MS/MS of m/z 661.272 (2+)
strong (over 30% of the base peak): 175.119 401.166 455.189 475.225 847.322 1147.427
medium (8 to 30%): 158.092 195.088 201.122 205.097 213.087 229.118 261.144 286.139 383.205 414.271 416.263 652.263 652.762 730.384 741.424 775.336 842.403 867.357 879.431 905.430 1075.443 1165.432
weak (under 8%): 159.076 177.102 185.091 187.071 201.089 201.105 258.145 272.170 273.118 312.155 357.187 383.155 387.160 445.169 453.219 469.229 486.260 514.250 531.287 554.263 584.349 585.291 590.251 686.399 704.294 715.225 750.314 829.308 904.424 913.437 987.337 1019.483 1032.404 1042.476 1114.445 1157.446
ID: FGLDYNDANDR with a sodium ion in place of a proton (+21.982 Da); the site is not settled
Certainty: 0.90
Observed mass: 1320.529 Da
Fragment assignments:
mz,ion
175.12,y1
475.23,y4
590.25,y5
704.29,y6
867.36,y7
205.10,b2
455.19,b4
847.32,b7
1032.40,b9
1147.43,b10
158.09,y1-NH3
273.12,y2-NH3
387.16,y3-NH3
987.34,y8-NH3
1157.45,y10-NH3
829.31,b7-H2O
177.10,a2
652.26,precursor-H2O²⁺
652.76,precursor-NH3²⁺
159.08,internal DA-CO
187.07,internal DA

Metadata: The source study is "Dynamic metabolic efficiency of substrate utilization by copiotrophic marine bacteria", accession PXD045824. Species listed for the study: Alteromonas macleodii and Ruegeria pomeroyi DSS-3. Sample details: strain: DSS-3; material: cells; medium: acetate. Digested with trypsin. Tandem mass spectra were obtained on Orbitrap Fusion.